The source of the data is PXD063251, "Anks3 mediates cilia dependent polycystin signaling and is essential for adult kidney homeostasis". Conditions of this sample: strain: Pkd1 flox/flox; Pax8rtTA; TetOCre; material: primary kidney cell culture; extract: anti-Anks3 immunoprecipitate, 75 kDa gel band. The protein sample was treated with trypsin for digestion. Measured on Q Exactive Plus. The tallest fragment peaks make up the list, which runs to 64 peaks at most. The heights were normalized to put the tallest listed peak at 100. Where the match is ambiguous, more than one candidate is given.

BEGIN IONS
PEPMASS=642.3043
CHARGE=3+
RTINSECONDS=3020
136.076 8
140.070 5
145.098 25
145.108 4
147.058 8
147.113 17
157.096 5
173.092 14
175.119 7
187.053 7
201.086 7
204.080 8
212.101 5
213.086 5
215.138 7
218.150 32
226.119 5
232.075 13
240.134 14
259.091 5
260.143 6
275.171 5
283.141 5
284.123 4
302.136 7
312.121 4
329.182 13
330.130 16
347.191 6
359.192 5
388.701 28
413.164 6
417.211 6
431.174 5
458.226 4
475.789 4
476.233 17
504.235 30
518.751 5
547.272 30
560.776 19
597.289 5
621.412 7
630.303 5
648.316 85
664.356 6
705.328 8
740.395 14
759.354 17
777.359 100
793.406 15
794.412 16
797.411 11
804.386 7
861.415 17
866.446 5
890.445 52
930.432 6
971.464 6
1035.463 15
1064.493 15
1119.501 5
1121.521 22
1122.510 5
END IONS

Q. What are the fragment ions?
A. 147.11 [y1 +K], 218.15 [y2 +A], 347.19 [y3 +E], 476.23 [y4 +E], 547.27 [y5 +A], 648.32 [y6 +T], 777.36 [y7 +E], 890.45 [y8 +L], 1064.49 [y9 +C[Propionamide]], 1121.52 [y10 +G], 705.33 [b6], 804.39 [b7 +V], 861.42 [b8 +G], 1035.46 [b9 +C[Propionamide]], 329.18 [y3-H2O], 458.23 [y4-H2O], 759.35 [y7-H2O], 740.40 [b7-CH4SO], 797.41 [b8-CH4SO], 971.46 [b9-CH4SO], 145.10 [TA-CO internal], 157.10 [GV internal], 173.09 [TA internal], 201.09 [AE internal], 204.08 [GC[Propionamide]-CO internal], 232.08 [GC[Propionamide] internal], 259.09 [EE internal], 284.12 [ETA-H2O internal], 302.14 [ETA internal], 312.12 [AEE-H2O internal], 330.13 [AEE internal], 431.17 [ETAE internal]

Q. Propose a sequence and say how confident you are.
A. KKM[Oxidation]EDGVGC[Propionamide]LETAEEAK
Assignment confidence: high

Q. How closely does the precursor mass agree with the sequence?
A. Expected m/z 642.3045; deviation -0.4 ppm.

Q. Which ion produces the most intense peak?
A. The peak at m/z 777.359 comes from y7, that is, the last 7 residues (ETAEEAK), charge 1+.

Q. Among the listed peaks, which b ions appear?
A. b6, b7, b8 and b9.

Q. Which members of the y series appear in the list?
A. y1, y2, y3, y4, y5, y6, y7, y8, y9 and y10.